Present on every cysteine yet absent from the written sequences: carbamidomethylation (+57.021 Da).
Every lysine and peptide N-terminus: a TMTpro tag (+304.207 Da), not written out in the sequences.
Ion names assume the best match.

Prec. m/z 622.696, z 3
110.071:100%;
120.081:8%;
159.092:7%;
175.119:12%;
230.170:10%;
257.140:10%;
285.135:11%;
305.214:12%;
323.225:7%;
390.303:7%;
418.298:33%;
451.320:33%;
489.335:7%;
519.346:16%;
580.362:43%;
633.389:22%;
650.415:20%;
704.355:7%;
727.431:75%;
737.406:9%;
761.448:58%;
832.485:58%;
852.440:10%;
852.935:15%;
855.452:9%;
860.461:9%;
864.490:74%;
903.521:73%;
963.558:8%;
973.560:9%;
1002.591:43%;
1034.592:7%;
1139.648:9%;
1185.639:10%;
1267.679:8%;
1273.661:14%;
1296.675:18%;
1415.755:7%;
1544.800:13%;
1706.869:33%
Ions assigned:
- y_1, 451.32
- y_2, 580.36
- y_3, 727.43
- y_4, 864.49
- y_5, 963.56
- y_6, 1034.59
- b_1, 418.30
- b_2, 519.35
- b_3, 633.39
- b_4, 761.45
- b_5, 832.49
- b_6, 903.52
- b_7, 1002.59
- b_8, 1139.65
- b_10, 1415.76
- a_1, 390.30
- internal HF-28, 257.14
- internal HF, 285.14
- Imm-H, 110.07
- Imm-F, 120.08
- whole tag, 305.21
Ranking: {"ITNQAAVHFEK": "99%"}
Chemical formula: C72[13C]14H138N18[15N]4O23 | Explained intensity: 76% | Bonds covered: 10 of 10 | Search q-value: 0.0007 | Source protein: Stress-induced-phosphoprotein 1 (Stip1, O35814) | Taxon: Rattus norvegicus | Measured neutral mass: 1865.066 Da | Termini: one end was not made by the enzyme | Order not shown by the fragments: none

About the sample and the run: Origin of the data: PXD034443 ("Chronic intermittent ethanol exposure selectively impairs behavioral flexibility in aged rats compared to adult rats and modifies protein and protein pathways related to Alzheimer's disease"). Taxonomy: Rattus norvegicus. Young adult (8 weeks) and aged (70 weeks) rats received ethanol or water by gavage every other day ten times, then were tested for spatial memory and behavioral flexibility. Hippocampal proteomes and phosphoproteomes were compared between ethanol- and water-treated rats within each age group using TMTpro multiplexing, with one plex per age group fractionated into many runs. Experimental condition: material: hippocampus; time: aged (70 weeks old at start); tmt mix: ethanol gavage and water gavage rats; fraction: 7. For digestion, trypsin was used. Mass spectrometer used: Q Exactive HF.